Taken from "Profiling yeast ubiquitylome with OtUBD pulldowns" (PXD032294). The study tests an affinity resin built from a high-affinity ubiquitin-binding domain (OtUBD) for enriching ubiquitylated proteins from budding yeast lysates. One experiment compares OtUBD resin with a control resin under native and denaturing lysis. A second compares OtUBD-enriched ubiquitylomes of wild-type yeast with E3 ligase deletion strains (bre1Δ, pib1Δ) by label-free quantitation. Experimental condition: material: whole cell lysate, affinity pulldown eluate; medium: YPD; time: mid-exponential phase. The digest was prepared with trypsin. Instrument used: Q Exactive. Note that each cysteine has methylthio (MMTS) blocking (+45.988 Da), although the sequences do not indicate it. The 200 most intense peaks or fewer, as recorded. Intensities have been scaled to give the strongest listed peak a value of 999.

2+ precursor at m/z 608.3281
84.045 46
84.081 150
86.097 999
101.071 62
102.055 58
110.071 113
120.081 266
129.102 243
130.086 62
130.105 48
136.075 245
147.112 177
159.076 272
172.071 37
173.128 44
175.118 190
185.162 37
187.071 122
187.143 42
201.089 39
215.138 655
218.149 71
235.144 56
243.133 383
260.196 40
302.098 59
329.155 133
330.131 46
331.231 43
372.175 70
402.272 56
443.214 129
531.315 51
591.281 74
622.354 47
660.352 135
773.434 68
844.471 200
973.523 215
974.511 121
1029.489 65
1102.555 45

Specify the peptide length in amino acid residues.
11 amino acid residues.

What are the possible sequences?
1. LEEALEEAIAK	99%

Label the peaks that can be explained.
L/I immonium 86.10
a2 215.14
b2 243.13
y1-H2O 129.10
y9 973.52
y8 844.47
y1 147.11
K-NH3 immonium 84.08
y6 660.35
b4 443.21
y2 218.15
b3 372.18
y7 773.43
y1-NH3 130.09
E immonium 102.06
y4 402.27
y5 531.32
y1-H2O M+1 130.11
int EEA 330.13
E-H2O immonium 84.05
y10 1102.56
y3 331.23

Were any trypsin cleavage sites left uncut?
No missed cleavages.

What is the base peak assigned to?
It is L/I immonium at m/z 86.097: the immonium ion of leucine or isoleucine.